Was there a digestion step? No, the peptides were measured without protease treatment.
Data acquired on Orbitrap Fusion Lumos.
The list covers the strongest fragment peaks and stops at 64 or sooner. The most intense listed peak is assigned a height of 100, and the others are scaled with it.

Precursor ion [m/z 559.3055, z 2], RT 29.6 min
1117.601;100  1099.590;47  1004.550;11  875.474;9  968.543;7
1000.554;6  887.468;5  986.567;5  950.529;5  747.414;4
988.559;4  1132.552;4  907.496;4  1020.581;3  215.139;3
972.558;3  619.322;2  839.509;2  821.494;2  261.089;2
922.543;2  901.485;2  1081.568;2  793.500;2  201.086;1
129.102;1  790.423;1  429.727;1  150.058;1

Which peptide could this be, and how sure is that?
1. ELQKRIAEM [99%]

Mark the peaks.
150.058 y1+
215.139 a2+
261.089 y2-H2O+
429.727 y7-NH3++
619.322 y5+
747.414 y6+
821.494 b7-H2O+
839.509 b7+
875.474 y7+
968.543 b8+
988.559 y8+
1117.601 parent+

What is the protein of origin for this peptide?
Structural maintenance of chromosomes protein 4 (SMC4, Q9NTJ3), residues 329 to 337.

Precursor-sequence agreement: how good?
Calculated m/z: 559.3053; error: +0.3 ppm.

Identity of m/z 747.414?
For m/z 747.414, the assignment is y6+: the last 6 residues (KRIAEM), charge 1+.